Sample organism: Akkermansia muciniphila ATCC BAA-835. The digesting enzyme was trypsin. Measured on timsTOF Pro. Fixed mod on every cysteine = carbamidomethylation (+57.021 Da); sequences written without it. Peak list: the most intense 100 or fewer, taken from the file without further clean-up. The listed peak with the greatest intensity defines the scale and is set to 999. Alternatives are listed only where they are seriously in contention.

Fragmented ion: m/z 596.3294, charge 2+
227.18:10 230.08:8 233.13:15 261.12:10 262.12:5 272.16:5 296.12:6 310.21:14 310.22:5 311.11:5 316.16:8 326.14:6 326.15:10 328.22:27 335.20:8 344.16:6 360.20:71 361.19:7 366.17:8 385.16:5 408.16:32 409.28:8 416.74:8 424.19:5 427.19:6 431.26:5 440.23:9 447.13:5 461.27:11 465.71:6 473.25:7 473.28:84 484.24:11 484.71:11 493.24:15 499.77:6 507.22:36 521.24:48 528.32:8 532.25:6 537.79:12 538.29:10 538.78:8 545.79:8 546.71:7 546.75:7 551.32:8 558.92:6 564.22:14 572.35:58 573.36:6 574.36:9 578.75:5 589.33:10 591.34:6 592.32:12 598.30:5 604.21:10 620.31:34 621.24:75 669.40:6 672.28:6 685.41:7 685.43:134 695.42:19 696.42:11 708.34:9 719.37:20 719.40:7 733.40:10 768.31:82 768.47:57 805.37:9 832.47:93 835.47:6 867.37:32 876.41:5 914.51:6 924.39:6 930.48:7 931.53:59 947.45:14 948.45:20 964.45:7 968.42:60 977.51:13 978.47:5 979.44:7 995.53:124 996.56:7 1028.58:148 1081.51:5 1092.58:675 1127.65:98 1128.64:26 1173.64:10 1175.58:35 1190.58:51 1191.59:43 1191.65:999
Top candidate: VPYM[+15.9949]LVLGQR
Match confidence: 0.99
Could also be: none found
Modifications: oxidation on M4
Precursor error: -3.3 ppm
Matched intensity: 71%
Protein: Threonine--tRNA ligase (thrS, B2UMJ4)
Observed mass: 1190.644 Da
Order taken from the database: G8-R10
Matched peaks: 360.20 -> b3, 408.16 -> internal PYM[+15.9949], 416.74 -> y7(2+), 424.19 -> internal YM[+15.9949]L, 473.28 -> y4, 507.22 -> b4, 521.24 -> internal PYM[+15.9949]L, 538.29 -> y9-NH3(2+), 572.35 -> y5, 573.36 -> y5 iso1, 592.32 -> a5, 620.31 -> b5, 685.43 -> y6, 719.37 -> b6, 768.47 -> y7-CH4SO, 832.47 -> b7, 931.53 -> y8-CH4SO, 995.53 -> y8, 1028.58 -> y9-CH4SO, 1092.58 -> y9, 1191.65 -> parent